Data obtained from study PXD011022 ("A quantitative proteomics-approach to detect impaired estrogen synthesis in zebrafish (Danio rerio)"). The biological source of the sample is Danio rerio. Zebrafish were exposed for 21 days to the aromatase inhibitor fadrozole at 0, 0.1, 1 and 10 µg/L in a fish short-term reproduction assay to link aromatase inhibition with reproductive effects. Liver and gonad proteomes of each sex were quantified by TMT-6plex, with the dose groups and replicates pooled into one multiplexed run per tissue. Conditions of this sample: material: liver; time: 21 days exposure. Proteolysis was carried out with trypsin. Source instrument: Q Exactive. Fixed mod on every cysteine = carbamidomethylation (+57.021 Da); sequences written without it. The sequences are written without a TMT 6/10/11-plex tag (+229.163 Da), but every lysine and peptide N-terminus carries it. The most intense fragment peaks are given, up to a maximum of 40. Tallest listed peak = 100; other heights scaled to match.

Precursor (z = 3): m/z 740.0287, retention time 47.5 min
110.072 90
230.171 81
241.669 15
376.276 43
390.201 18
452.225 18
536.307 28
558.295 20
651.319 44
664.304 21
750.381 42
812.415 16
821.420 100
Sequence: YEEVAVHGYEEFCK
Posterior probability: 90%
Modified residues: only the fixed ones
Chemical formula: C95[13C]8H150N20[15N]2O30S
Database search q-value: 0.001
Protein: Thioredoxin domain-containing protein 17 (txndc17, Q6DBT3)
Neutral mass: 2217.064 Da
Ions assigned:
| m/z | ion |
|---|---|
| 821.42 | b5 |
| 110.07 | Imm-H |
| 230.17 | whole tag |
| 651.32 | b3 |
| 376.28 | y1 |
| 750.38 | b4 |
| 536.31 | y2 |
| 812.42 | y4 |